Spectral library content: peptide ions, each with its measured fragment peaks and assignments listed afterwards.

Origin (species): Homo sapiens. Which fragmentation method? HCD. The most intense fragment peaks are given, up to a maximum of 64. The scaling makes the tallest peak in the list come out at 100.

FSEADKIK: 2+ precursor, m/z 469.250
116.071 ... 2
117.853 ... 2
120.081 ... 100 Imm-F
128.058 ... 5
129.066 ... 2
129.102 ... 50 y1-H2O
130.086 ... 25 y1-NH3
131.081 ... 24
136.075 ... 6
142.298 ... 2
143.117 ... 3
145.097 ... 2
147.113 ... 33 y1
151.494 ... 2
159.077 ... 12
159.091 ... 3
162.091 ... 13
167.117 ... 3
169.097 ... 4
170.784 ... 2
175.120 ... 5
175.706 ... 2
188.193 ... 3
201.123 ... 14
207.113 ... 46 a2
217.098 ... 17 b2-H2O
226.119 ... 3
228.133 ... 4
229.118 ... 5
235.108 ... 40 b2
248.160 ... 3
250.987 ... 3
260.198 ... 5 y2
278.153 ... 3
314.763 ... 3
335.175 ... 4
346.143 ... 5 b3-H2O
388.293 ... 18 y3
389.291 ... 3
403.146 ... 3 internal SEAD
503.320 ... 6 y4
530.229 ... 3
556.138 ... 5
558.136 ... 5
560.135 ... 5
574.354 ... 25 y5
591.330 ... 5
644.336 ... 5
685.392 ... 5 y6-H2O
690.393 ... 7
691.423 ... 4
703.398 ... 51 y6
710.363 ... 5
790.430 ... 41 y7
889.856 ... 4
Certainty: 90%

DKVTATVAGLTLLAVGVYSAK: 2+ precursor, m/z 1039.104
129.103 ... 49 y1-H2O
130.087 ... 15 y1-NH3
136.076 ... 9 Imm-Y
147.114 ... 19 y1
209.093 ... 16
218.151 ... 14 y2
226.120 ... 46 b2-H2O
244.131 ... 38 b2
254.151 ... 22 internal VTA-H2O
256.131 ... 22
256.167 ... 15 internal VGV
272.162 ... 7 internal VTA
297.159 ... 15
305.185 ... 32 y3
307.178 ... 7
308.163 ... 16
315.204 ... 8 a3
325.189 ... 68 b3-H2O
327.170 ... 8
327.206 ... 7 internal AVGV
343.200 ... 71 b3
355.199 ... 21
408.227 ... 16
409.212 ... 16
414.236 ... 16
424.260 ... 8
426.234 ... 26 b4-H2O
428.253 ... 9
438.276 ... 7
442.269 ... 14
444.252 ... 27 b4
468.247 ... 62 y4
497.277 ... 20 b5-H2O
515.285 ... 34 b5
525.307 ... 15
537.349 ... 13
567.316 ... 16 y5
580.316 ... 8
596.339 ... 8
598.326 ... 30 b6-H2O
616.337 ... 23 b6
624.339 ... 100 y6
669.366 ... 8
679.380 ... 7
687.388 ... 7
697.394 ... 36 b7-H2O
715.406 ... 26 b7
723.407 ... 54 y7
758.443 ... 7 a8
768.428 ... 21 b8-H2O
786.441 ... 20 b8
794.450 ... 58 y8
907.525 ... 38 y9
956.551 ... 17 b10
1020.620 ... 19 y10
1121.666 ... 44 y11
1234.743 ... 15 y12
1291.771 ... 64 y13
1362.808 ... 79 y14
1461.880 ... 18 y15
1462.879 ... 20 y15 isotope
1562.914 ... 24 y16
1735.005 ... 13 y18
1735.980 ... 8
Certainty: 99%

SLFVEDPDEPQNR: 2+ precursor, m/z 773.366
120.082 ... 52 Imm-F
173.129 ... 37 a2
173.143 ... 2
175.120 ... 9 y1
199.072 ... 6
201.107 ... 2
201.125 ... 38 b2
213.088 ... 4 internal DP
215.140 ... 13
217.083 ... 9
219.151 ... 34 internal FV-CO
226.120 ... 2 internal PQ
229.119 ... 4 internal VE
243.135 ... 9
247.145 ... 16 internal FV
256.094 ... 5
274.104 ... 4
275.175 ... 4
289.162 ... 3 y2
303.172 ... 18
312.157 ... 7
330.169 ... 6
342.131 ... 4 internal EDP
344.146 ... 4 internal VED
348.194 ... 41 b3
376.188 ... 2 internal FVE
402.247 ... 5
419.267 ... 4
425.240 ... 4
428.202 ... 4 y7^2
429.252 ... 2 b4-H2O
438.203 ... 2
460.289 ... 2
491.217 ... 7 internal FVED
496.275 ... 2
497.249 ... 6 y4-NH3
503.298 ... 9
514.277 ... 67 y4
616.378 ... 4
625.309 ... 8 y5-H2O
626.299 ... 2 y5-NH3
643.320 ... 56 y5
717.430 ... 13
740.351 ... 2
757.412 ... 5
758.346 ... 5 y6
769.346 ... 2
838.377 ... 4 y7-NH3
846.479 ... 5
855.401 ... 100 y7
884.382 ... 2
925.511 ... 3
943.526 ... 65
970.425 ... 17 y8
1030.555 ... 7
1081.465 ... 6 y9-H2O
1087.583 ... 21
1088.572 ... 7
1099.468 ... 20 y9
1198.556 ... 11
1199.545 ... 4
1303.666 ... 8
1304.642 ... 2
1345.605 ... 2 y11
Certainty: 99%

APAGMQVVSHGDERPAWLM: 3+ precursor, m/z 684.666
110.072 ... 19 Imm-H
120.081 ... 13
129.103 ... 20
130.065 ... 12
133.032 ... 17
136.076 ... 12
141.103 ... 100 a2
150.059 ... 65 y1
159.092 ... 12 Imm-W
169.098 ... 89 b2
175.119 ... 4
215.139 ... 4
222.123 ... 4 b3-H2O
226.119 ... 11 internal PAG
240.135 ... 28 b3
243.134 ... 7
263.143 ... 37 y2
297.156 ... 12 b4
317.128 ... 4 internal GMQ
352.198 ... 14
355.070 ... 13
357.159 ... 4 internal PAGM
359.030 ... 16
416.195 ... 9 internal GMQV
428.199 ... 12 b5
429.089 ... 35
485.221 ... 8 internal PAGMQ
487.234 ... 7
556.258 ... 8 b6
584.286 ... 7 internal PAGMQV
617.314 ... 7 y5
631.342 ... 10
640.324 ... 7
655.329 ... 8 b7
753.401 ... 9
754.395 ... 4 b8
773.412 ... 7 y6
804.391 ... 8 y14-NH3^2
812.901 ... 4 y14^2
813.401 ... 7 y14^2 isotope
823.406 ... 4 b9-H2O
841.418 ... 4 b9
859.912 ... 7
860.414 ... 8
867.925 ... 7
895.422 ... 13 b17^2
895.931 ... 16 b17^2 isotope
902.457 ... 44 y7
906.935 ... 24 y16^2
911.408 ... 9
916.443 ... 4
925.455 ... 7
942.451 ... 39 y17^2
951.972 ... 19 b18^2
982.436 ... 12
990.966 ... 4 y18^2
991.480 ... 5
1017.486 ... 7 y8
1074.507 ... 40 y9
1150.534 ... 9 b12
1211.573 ... 10 y10
1298.584 ... 22 y11
1299.607 ... 9
1397.668 ... 8 y12
Certainty: 99%

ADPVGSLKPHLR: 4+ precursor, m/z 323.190
110.072 ... 2 Imm-H
115.087 ... 5
120.082 ... 2
129.103 ... 53 internal VG-CO
141.067 ... 47
143.119 ... 1
157.098 ... 1 internal VG
159.077 ... 14 a2
166.062 ... 2
169.120 ... 2
169.134 ... 37 internal PV-CO
173.130 ... 2
175.120 ... 15 y1
178.104 ... 1
185.093 ... 2
187.072 ... 14 b2
197.130 ... 6 internal PV
197.166 ... 1
210.081 ... 1
212.140 ... 1
213.135 ... 4 y3^2
226.119 ... 2 internal VGS-H2O
235.120 ... 15 internal PH
240.136 ... 4
242.187 ... 4 internal LK
244.131 ... 2 internal VGS
251.150 ... 1 internal HL
254.151 ... 2 internal PVG
261.662 ... 15 y4^2
263.499 ... 1
271.177 ... 2 y2-NH3
276.923 ... 1
288.205 ... 11 y2
300.059 ... 1
305.920 ... 1
325.711 ... 5 y5^2
329.220 ... 2 internal SLK
341.185 ... 2 internal PVGS
348.203 ... 1 internal PHL
368.232 ... 2
408.258 ... 2
425.264 ... 10 y3
445.276 ... 10 y8-H2O^2
454.279 ... 14 y8^2
462.205 ... 1
462.278 ... 2
476.297 ... 1 internal LKPH
494.810 ... 1 y9-H2O^2
503.814 ... 5 y9^2
504.315 ... 6 y9^2 isotope
505.292 ... 7 y4-NH3
515.711 ... 1
522.318 ... 100 y4
530.334 ... 1
650.415 ... 11 y5
763.492 ... 2 y6
1318.739 ... 1
Certainty: 99%